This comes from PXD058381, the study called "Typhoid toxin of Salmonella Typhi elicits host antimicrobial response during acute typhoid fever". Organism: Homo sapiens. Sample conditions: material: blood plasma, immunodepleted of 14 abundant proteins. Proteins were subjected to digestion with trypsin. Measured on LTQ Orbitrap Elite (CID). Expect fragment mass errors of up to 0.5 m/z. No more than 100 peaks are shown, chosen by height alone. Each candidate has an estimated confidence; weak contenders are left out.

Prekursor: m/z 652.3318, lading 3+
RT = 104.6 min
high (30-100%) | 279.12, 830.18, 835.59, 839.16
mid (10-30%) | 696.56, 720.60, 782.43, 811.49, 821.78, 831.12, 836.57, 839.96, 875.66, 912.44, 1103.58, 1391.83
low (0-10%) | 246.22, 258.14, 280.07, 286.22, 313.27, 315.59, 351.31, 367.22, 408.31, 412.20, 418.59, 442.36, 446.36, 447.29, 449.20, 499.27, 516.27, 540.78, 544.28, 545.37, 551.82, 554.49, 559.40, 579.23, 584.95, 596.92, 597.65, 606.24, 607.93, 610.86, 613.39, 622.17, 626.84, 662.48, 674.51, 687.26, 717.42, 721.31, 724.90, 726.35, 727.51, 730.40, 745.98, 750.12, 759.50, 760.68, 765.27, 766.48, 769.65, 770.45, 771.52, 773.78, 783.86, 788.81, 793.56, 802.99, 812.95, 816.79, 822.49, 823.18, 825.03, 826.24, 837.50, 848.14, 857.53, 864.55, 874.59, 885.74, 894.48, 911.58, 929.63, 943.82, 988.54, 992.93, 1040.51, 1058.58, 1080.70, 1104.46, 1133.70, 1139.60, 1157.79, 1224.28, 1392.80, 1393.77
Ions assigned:
y2	279.12
y9	1080.70
y9^2+	540.78
y12^2+	720.60
y14^2+	835.59
b2	286.22
b4	516.27
b5	613.39
b7	875.66
b13^2+	782.43
b14^2+	839.16
b14-H2O^2+	830.18
a2	258.14
Interpretation: WVMVPMMSLHHLTIPY
Posterior probability: 0.99
Alternative assignments: n/a
Modified residues: none
Elemental formula: C92H139N21O20S3
Calculated monoisotopic mass: 1953.9667 Da
Precursor mass error: +3.5 ppm
Bond coverage: 6 of 15
Observed mass: 1953.974 Da
Termini: one end was not made by the enzyme
Residues whose order the peaks leave open: W1-V2, M3-V4, S8-T13, P15-Y16